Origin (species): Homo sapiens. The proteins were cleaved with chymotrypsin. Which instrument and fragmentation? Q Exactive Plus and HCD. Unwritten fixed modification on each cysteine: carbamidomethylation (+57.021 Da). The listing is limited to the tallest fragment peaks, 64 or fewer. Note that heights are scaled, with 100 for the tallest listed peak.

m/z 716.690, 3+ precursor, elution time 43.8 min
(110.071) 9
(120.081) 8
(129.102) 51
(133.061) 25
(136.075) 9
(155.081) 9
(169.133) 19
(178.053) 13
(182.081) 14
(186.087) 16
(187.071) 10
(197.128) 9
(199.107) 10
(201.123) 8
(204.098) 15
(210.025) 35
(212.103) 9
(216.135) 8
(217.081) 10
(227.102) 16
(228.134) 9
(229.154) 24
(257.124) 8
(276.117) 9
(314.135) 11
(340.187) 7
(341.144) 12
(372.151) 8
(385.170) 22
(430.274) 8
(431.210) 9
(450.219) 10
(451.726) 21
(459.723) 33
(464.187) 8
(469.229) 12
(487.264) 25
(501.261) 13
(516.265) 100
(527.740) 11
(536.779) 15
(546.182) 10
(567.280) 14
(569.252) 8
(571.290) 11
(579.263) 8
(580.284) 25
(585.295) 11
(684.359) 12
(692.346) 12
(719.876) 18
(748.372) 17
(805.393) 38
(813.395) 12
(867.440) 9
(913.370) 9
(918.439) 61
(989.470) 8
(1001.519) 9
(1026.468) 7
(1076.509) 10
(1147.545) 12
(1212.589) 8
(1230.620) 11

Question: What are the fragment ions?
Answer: y8 at 918.439 | b8 at 805.393 | y8++ at 459.723 | b5 at 580.284 | internal SAPE at 385.170 | b9++ at 451.726 | b7 at 748.372 | b11++ at 536.779 | b10++ at 501.261 | y6 at 692.346 | internal PELESK at 684.359 | internal PELE at 469.229 | y11 at 1147.545 | b12-H2O++ at 571.290 | b13 at 1230.620 | y4 at 450.219 | y10 at 1076.509 | y2-H2O at 217.081 | b10 at 1001.519 | Imm-H at 110.071 | b2 at 201.123 | y9 at 989.470 | y5 at 579.263 | internal PEL at 340.187

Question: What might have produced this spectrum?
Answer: VTHQNPAGPVASAPELESKES, 99%